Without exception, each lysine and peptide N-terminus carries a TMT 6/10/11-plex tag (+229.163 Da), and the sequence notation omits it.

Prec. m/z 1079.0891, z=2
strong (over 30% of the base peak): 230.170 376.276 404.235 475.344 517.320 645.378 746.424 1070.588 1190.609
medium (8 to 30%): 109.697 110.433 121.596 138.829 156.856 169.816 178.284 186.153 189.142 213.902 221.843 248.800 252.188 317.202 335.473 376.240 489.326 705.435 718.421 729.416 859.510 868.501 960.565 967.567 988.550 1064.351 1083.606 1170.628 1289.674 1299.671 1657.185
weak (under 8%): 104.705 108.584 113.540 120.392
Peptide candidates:
  SSLQTLESDVYTEVK, 0.99
PTMs: only the fixed ones
Monoisotopic mass: 2156.1618 Da
Mass error: +0.8 ppm
Bonds covered: 12 of 14
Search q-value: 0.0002
Observed mass: 2156.164 Da
Order not fixed by the main ion series: S8-D9, T12-E13
Ions assigned: 376.276 = y1 +K; 475.344 = y2 +V; 705.435 = y4 +TE; 868.501 = y5 +Y; 967.567 = y6 +V; 317.202 = b1 +S; 404.235 = b2 +S; 517.320 = b3 +L; 645.378 = b4 +Q; 746.424 = b5 +T; 859.510 = b6 +L; 988.550 = b7 +E; 1190.609 = b9 +SD; 1289.674 = b10 +V; 376.240 = a2; 489.326 = a3; 230.170 = tag ion

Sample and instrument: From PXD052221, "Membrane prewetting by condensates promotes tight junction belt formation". Sample: Canis lupus familiaris. Recorded for this sample: strain: MDCK-II. Proteolysis: trypsin. Instrument: Orbitrap Fusion Lumos.